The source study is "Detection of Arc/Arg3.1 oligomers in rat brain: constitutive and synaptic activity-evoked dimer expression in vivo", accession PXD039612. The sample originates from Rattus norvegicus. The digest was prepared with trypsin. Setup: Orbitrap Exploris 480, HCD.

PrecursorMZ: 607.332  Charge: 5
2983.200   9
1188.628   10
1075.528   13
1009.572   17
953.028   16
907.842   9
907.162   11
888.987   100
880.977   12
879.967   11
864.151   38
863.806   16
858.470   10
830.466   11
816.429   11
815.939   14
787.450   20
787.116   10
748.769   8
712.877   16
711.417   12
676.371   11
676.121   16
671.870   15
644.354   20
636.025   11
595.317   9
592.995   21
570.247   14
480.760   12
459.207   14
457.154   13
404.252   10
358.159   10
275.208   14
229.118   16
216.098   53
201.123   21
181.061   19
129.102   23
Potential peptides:
* SQVETEDLILKPGVVHVIDIDRGDEKK [0.99]
Modified residues: none
Chemical formula: C132H222N36O45
Calculated monoisotopic mass: 3031.6190 Da
Matched intensity: 65%
Bonds covered: 14 of 26
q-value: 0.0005
Annotated peaks: 275.208 y2, 404.252 y3, 480.760 y8^2, 1075.528 y9, 1188.628 y10, 644.354 y11^2, 712.877 y12^2, 888.987 y16^2, 592.995 y16^3, 953.028 y17^2, 1009.572 y18^2, 748.769 y20^3, 787.116 y21^3, 863.806 y23^3, 216.098 b2, 129.102 y1-H2O, 879.967 y16-H2O^2, 201.123 int(VE-CO), 229.118 int(VE), 358.159 int(EDL), 459.207 int(VETE), 787.450 y21^3 isotope